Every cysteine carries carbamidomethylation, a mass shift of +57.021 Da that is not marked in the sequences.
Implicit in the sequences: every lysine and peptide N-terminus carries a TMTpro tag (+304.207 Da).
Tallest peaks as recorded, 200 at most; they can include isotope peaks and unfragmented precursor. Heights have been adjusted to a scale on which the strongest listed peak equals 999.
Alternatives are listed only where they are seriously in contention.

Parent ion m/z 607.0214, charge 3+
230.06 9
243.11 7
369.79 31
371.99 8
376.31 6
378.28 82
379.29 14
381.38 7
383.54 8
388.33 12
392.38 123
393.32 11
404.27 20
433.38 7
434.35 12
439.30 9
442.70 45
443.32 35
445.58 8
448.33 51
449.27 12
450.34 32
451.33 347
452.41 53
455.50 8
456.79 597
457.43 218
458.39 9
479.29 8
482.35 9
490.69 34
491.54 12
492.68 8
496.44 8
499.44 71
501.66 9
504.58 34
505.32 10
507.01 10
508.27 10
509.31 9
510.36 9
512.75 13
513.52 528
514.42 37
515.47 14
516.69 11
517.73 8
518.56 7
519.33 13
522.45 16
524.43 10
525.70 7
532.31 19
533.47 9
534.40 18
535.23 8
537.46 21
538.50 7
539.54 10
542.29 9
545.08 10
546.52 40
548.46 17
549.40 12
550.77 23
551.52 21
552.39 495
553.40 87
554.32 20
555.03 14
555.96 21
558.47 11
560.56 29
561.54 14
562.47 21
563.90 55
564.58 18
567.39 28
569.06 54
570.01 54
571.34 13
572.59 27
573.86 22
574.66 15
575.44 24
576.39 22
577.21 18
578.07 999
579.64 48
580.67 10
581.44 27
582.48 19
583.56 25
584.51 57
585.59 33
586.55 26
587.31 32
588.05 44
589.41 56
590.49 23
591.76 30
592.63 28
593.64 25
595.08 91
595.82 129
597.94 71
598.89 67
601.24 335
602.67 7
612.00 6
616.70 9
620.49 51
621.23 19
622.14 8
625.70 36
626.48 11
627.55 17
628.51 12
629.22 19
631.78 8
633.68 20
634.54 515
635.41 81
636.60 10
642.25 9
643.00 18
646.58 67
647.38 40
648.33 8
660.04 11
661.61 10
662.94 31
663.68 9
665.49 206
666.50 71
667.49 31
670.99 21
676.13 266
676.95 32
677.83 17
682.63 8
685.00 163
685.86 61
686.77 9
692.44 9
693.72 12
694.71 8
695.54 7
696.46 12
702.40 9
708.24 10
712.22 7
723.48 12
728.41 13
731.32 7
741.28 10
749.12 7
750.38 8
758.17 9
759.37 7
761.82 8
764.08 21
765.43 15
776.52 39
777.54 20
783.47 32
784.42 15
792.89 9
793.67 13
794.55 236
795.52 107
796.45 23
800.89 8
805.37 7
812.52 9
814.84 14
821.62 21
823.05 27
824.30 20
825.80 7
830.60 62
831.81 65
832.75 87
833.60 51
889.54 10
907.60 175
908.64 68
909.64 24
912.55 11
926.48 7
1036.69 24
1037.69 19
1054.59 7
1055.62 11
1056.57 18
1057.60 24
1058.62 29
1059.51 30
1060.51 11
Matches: {"VQNHEIELTK": "almost certain"}
Mods: only the fixed ones | Molecular formula: C68[13C]14H137N17[15N]4O24 | Theoretical neutral mass: 1818.0496 Da | Precursor mass error: -4.0 ppm | Explained intensity: 58% | Bonds covered: 7 of 9 | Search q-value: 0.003
Peak labels: 451.33 [y1+] | 552.39 [y2+] | 665.49 [y3+] | 794.55 [y4+] | 907.60 [y5+] | 1036.69 [y6+] | 404.27 [b1+] | 783.47 [b4+] | 392.38 [b4++] | 456.79 [b5++] | 513.52 [b6++] | 578.07 [b7++] | 634.54 [b8++] | 685.00 [b9++] | 776.52 [y4-H2O+] | 676.13 [b9-H2O++] | 601.24 [p-H2O+++] | 452.41 [y1+ 13C] | 553.40 [y2+ 13C] | 666.50 [y3+ 13C] | 777.54 [y4-H2O+ 13C] | 784.42 [b4+ 13C] | 795.52 [y4+ 13C] | 908.64 [y5+ 13C] | 1037.69 [y6+ 13C]

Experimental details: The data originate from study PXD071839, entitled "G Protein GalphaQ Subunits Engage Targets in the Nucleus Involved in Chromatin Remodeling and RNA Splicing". Material from Homo sapiens was analysed. The peptides come from proteins digested with trypsin. Peptides were fragmented with CID and the spectra were recorded on Orbitrap Fusion. Low-resolution MS/MS; allow 0.5 m/z on fragment masses.